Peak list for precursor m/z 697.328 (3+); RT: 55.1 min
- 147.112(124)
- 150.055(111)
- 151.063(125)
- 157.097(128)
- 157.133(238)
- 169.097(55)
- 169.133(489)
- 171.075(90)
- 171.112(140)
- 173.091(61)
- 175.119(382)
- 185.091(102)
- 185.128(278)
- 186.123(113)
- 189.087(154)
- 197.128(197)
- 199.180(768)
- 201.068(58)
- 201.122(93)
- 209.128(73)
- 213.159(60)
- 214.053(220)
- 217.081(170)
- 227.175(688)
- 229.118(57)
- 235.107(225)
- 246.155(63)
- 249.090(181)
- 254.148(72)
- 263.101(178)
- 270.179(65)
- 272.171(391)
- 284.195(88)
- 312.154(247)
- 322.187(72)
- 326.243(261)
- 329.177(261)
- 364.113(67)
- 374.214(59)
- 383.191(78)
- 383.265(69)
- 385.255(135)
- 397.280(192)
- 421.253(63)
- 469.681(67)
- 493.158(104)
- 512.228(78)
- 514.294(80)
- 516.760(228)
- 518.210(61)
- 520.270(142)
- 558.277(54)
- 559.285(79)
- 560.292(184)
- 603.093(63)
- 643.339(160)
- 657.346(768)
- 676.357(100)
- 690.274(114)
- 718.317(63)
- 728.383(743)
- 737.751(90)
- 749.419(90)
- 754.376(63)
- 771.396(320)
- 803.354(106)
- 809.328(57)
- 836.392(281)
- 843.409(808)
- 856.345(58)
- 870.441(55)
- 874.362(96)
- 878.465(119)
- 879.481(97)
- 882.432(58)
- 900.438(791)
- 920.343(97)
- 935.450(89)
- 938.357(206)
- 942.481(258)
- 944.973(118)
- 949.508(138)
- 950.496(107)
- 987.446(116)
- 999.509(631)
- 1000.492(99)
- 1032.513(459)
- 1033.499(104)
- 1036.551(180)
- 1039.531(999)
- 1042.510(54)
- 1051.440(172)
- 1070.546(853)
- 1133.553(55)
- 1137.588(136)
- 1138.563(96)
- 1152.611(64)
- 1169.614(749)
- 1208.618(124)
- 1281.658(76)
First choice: TM(ox)DEMGKEIPVDAPWQAR [99%]
Modifications: oxidation on M2
Theoretical neutral mass: 2088.9609 Da
Intensity explained: 32%
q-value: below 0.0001
From protein: Amine oxidase [flavin-containing] A (Maoa, P21396)
Species: Rattus norvegicus
Precursor neutral mass: 2088.962 Da
Order taken from the database: T1-M2, M5-K7
Matched peaks:
175.12 y1
246.16 y2
374.21 y3
560.29 y4
657.35 y5
329.18 y5^2
728.38 y6
843.41 y7
942.48 y8
1039.53 y9
520.27 y9^2
1152.61 y10
1281.66 y11
249.09 b2
364.11 b3
493.16 b4
938.36 b8
469.68 b8^2
1051.44 b9
185.09 b2-CH4SO
874.36 b8-CH4SO
920.34 b8-H2O
987.45 b9-CH4SO
312.15 int(PVD)
383.19 int(PVDA)

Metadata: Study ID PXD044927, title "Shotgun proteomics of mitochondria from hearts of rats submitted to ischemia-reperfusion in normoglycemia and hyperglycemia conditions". The sample material stems from Rattus norvegicus. The sample: material: cardiac mitochondria; treatment: ex vivo ischemia-reperfusion; medium: hyperglycemic Krebs-Henseleit buffer. For digestion, trypsin was used. The data come from Q Exactive HF.